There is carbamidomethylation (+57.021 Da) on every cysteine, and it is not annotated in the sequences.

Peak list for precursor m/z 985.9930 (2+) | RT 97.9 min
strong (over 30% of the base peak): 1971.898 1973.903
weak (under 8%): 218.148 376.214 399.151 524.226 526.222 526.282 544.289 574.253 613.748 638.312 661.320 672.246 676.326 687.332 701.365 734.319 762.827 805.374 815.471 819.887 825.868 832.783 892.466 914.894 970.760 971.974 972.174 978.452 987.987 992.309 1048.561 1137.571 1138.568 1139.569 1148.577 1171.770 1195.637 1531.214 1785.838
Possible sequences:
* ADFKVDKDTTVQVDMMK (60%)
Measured neutral mass: 1969.971 Da
Interpreted peaks: y4 (524.226), b6 (676.326), y6-NH3 (734.319)

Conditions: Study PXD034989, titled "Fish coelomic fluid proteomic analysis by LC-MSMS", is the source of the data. The digest was prepared with trypsin. Instrument: timsTOF Pro.